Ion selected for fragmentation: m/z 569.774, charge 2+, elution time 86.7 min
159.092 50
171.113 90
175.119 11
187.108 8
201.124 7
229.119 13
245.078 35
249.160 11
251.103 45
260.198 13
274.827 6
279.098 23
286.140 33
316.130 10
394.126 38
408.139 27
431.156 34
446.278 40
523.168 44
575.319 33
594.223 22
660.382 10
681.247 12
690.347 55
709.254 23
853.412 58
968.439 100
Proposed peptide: GLDYDEWIK
Est. probability: 40%
Also possible: GIDYDEWLK (40%); GLDYDEWLK (15%)
Identified fragments (top candidate): 159.092 = W immonium, 171.113 = b2, 201.124 = internal-LD-CO, 229.119 = internal-LD, 245.078 = internal-DE, 251.103 = internal-DY-CO, 260.198 = y2, 279.098 = internal-DY, 286.140 = b3, 316.130 = internal-EW, 394.126 = internal-DYD, 408.139 = internal-YDE, 431.156 = internal-DEW, 446.278 = y3, 523.168 = internal-DYDE, 575.319 = y4, 594.223 = internal-YDEW, 690.347 = y5, 853.412 = y6, 968.439 = y7

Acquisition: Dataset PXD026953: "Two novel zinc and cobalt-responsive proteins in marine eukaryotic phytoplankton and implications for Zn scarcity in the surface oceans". The sample: organism: Thalassiosira pseudonana; strain: CCMP1335; material: whole cells; treatment: cobalt added (no zinc); time: log phase; medium: EDTA-buffered trace metal seawater medium. Digestion was done with trypsin. Tandem mass spectra were obtained on Q Exactive.